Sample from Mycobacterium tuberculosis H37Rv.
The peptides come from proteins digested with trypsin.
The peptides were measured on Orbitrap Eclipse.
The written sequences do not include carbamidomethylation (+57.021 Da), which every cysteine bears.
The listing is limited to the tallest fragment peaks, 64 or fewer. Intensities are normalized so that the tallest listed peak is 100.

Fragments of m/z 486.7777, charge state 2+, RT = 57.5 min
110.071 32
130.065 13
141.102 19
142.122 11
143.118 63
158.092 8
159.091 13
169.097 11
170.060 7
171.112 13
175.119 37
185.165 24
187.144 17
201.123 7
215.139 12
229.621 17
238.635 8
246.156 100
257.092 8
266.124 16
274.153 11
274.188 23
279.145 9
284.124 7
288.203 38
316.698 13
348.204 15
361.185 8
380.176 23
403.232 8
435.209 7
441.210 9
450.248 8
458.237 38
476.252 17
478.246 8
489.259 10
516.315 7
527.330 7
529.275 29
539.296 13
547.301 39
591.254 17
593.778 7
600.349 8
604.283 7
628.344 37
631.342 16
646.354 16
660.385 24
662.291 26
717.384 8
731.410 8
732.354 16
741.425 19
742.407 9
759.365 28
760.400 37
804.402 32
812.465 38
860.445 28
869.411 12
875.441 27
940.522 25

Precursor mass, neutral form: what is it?
The neutral mass is 971.541 Da, from (m/z − 1.00728) × 2.

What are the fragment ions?
y1+ +R (175.119); y2+ +V (274.188); y4+ +SD (476.252); y6+ +GL (646.354); y7+ +N (760.400); y1-NH3+ (158.092); y4-H2O+ (458.237); y4-H2O++ (229.621); y6-H2O+ (628.344); a2+ (185.165)

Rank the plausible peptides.
VLNGLSDVR
Chance of being right: 0.98
Probable second peptide in the scan: AVPIHQAIVAPDAR, 3+, precursor 486.61. Ions: b2+ (171.112); y2+ (246.156); y3+ (361.185); y5+ (529.275); y7+ (741.425); y8+ (812.465); y9+ (940.522)